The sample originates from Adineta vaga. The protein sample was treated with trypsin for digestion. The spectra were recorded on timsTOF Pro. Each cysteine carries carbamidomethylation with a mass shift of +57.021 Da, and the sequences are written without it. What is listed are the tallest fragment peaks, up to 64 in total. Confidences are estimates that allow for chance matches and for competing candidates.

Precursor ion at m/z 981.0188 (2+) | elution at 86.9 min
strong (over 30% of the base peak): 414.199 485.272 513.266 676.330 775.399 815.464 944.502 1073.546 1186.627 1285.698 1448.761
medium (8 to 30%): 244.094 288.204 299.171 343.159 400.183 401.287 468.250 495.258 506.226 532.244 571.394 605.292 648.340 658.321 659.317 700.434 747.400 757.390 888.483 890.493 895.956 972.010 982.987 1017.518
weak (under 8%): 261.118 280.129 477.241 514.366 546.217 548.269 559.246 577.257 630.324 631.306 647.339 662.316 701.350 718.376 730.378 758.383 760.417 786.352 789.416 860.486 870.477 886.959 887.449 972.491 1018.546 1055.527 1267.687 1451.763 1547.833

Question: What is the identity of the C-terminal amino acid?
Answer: Arginine, symbol R.

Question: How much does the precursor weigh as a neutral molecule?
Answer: Mass (neutral) 1960.023 Da, computed as (m/z − 1.00728) × 2.

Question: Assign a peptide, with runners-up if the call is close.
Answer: GIQDVYVLEEDEGLILR (confidence 99%)

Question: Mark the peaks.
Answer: 288.204: y2+ +LR, 401.287: y3+ +I, 514.366: y4+ +L, 571.394: y5+ +G, 700.434: y6+ +E, 815.464: y7+ +D, 944.502: y8+ +E, 1073.546: y9+ +E, 1186.627: y10+ +L, 1285.698: y11+ +V, 1448.761: y12+ +Y, 1547.833: y13+ +V, 895.956: y15++ +QD, 299.171: b3+ +GIQ, 414.199: b4+ +D, 513.266: b5+ +V, 676.330: b6+ +Y, 775.399: b7+ +V, 888.483: b8+ +L, 1017.518: b9+ +E, 1055.527: y9-H2O+, 1267.687: y11-H2O+, 886.959: y15-H2O++, 887.449: y15-NH3++, 495.258: b5-H2O+, 658.321: b6-H2O+, 757.390: b7-H2O+, 870.477: b8-H2O+, 485.272: a5+, 747.400: a7+, 860.486: a8+, 972.010: precursor-H2O++, 972.491: precursor-NH3++, 244.094: int QD, 343.159: int QDV, 506.226: int QDVY

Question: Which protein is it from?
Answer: Major vault protein (EDS130_LOCUS29728, A0A815CEV5, Adineta ricciae), residues 321 to 337; number of other genes with the same peptide: 19.

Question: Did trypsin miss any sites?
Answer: None.